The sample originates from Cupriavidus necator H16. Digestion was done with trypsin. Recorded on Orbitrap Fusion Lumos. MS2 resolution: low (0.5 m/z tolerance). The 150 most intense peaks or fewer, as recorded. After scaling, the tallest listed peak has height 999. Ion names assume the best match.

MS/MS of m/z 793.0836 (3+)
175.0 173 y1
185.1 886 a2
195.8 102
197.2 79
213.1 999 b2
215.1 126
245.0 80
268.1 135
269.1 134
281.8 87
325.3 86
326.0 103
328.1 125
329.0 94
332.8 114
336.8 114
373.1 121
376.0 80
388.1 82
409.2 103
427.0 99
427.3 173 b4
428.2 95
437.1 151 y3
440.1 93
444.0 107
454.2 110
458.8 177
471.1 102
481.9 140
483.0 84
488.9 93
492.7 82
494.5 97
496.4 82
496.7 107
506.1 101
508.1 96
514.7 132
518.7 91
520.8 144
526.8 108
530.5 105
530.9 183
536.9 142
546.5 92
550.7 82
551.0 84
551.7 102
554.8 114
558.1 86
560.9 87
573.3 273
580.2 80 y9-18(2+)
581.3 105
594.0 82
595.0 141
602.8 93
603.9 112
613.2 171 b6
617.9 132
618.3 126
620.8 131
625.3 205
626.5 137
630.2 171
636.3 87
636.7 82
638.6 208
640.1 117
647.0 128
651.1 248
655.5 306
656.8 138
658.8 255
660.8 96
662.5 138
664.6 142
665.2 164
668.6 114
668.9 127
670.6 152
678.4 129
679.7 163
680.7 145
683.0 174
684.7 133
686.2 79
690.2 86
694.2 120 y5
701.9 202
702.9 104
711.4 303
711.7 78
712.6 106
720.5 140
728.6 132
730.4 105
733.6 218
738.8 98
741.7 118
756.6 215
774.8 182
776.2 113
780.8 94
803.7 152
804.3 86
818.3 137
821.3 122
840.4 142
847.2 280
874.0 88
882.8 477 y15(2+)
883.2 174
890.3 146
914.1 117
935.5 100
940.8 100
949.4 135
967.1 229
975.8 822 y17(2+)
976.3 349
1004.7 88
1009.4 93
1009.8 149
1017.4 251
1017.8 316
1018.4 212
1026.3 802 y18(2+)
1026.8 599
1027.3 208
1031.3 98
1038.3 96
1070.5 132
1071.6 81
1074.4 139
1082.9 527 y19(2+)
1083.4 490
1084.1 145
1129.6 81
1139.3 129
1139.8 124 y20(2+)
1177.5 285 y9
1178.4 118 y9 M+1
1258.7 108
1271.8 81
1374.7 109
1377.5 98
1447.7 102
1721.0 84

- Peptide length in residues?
  Peptide length = 21 residues.

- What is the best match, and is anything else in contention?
    VLLTGEASNDTVKQQVEQYVR [0.99]

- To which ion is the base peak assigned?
  m/z 213.1, ion b2, the first 2 residues (VL), charge 1+.

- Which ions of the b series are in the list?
  b2, b4 and b6.